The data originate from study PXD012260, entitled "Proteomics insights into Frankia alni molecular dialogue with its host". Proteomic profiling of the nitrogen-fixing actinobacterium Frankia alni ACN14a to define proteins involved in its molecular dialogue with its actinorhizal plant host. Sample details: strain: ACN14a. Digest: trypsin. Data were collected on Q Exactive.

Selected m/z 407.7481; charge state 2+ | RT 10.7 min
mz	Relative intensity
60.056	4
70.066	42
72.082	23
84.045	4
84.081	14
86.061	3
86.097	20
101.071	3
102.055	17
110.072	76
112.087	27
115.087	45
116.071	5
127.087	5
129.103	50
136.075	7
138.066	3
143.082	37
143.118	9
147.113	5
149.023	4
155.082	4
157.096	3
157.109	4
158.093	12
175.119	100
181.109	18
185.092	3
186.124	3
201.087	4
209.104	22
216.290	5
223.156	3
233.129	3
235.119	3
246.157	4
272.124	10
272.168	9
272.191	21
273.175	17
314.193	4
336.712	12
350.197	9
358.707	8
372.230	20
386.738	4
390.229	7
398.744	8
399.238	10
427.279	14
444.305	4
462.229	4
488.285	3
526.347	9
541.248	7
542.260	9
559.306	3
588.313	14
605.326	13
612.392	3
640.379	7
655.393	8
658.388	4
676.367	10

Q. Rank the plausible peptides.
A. AAEVLRR
Match confidence: 85%
Alternatives: AAEVIRR, probability 10%
The sequence fits with Ile and with Leu.

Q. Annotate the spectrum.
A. 72.082 imm V | 84.045 imm E-H2O | 86.097 imm L/I | 102.055 imm E | 112.087 imm R-NH3 | 115.087 a2 | 143.082 b2 | 157.109 y1-H2O | 158.093 y1-NH3 | 175.119 y1 | 201.087 int(AE) | 272.124 b3 | 272.191 y4++ | 314.193 y2-NH3 | 336.712 y5++ | 372.230 y6++ | 398.744 prec-H2O++ | 399.238 prec-NH3++ | 427.279 y3-NH3 | 444.305 y3 | 526.347 y4-NH3 | 640.379 b6 | 655.393 y5-NH3

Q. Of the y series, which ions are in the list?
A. y1, y3, y4, y5 and y6.

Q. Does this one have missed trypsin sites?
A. The missed-cleavage count is 1, with no cut after R6.

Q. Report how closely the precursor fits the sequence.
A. Calculated m/z 407.7483 implies an error of -0.5 ppm.

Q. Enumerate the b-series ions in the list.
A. b2, b3 and b6.